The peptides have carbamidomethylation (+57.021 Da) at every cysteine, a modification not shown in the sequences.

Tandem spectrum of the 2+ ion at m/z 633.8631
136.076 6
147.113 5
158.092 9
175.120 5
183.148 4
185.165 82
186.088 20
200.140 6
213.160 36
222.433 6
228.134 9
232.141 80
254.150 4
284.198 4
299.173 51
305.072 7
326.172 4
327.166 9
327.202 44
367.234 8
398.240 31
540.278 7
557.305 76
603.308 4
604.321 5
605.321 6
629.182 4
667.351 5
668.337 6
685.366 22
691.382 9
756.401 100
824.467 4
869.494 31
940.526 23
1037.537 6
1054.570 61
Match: VINALAQPIDGR (prob. 99%)
Elemental formula: C55H95N17O17 | Error: +1.9 ppm | Bonds covered: 8 of 11 | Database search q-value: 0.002 | Observed mass: 1265.712 Da
Annotation: 158.092 y1-NH3, 175.120 y1, 185.165 a2, 186.088 internal NA, 200.140 internal IN-CO, 213.160 b2, 228.134 internal IN, 232.141 y2, 299.173 internal INA, 326.172 internal PID, 327.202 b3, 398.240 b4, 540.278 y5-NH3, 557.305 y5, 667.351 y6-H2O, 668.337 y6-NH3, 685.366 y6, 756.401 y7, 869.494 y8, 940.526 y9, 1037.537 y10-NH3, 1054.570 y10

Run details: Enzyme: trypsin. MS/MS on Q Exactive HF, fragmentation by HCD.